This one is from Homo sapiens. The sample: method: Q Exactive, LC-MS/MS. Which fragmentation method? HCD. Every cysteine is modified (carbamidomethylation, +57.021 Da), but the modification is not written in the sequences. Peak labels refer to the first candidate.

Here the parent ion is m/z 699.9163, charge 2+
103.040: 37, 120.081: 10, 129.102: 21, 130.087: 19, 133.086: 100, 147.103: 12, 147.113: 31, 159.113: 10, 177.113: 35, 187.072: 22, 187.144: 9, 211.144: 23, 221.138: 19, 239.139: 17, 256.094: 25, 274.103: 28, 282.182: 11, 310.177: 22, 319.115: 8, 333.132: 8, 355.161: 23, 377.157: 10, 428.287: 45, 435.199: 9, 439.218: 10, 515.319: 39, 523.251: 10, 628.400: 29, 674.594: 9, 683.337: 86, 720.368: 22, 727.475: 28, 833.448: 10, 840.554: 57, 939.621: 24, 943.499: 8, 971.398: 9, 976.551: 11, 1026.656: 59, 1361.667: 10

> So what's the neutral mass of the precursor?
1397.818 Da, from (m/z − 1.00728) × 2.

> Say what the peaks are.
ion	m/z
y1	147.113
y4	428.287
y5	515.319
y6	628.400
y7	727.475
y8	840.554
y9	939.621
y10	1026.656
b2	187.072
b3	274.103
y1-H2O	129.102
y1-NH3	130.087
b3-H2O	256.094
b4-H2O	355.161
internal PL	211.144
internal PLA	282.182

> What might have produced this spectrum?
GESVSVLVLSPLAK
Assignment confidence: 0.99
Other possibilities: none close

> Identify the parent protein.
Liver carboxylesterase 1 (CES1, P23141), residues 224 to 237; number of other genes with the same peptide: 1.

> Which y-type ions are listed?
y1, y4, y5, y6, y7, y8, y9 and y10.

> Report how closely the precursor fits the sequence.
The theoretical value, m/z 699.9138, yields a relative error of +3.6 ppm.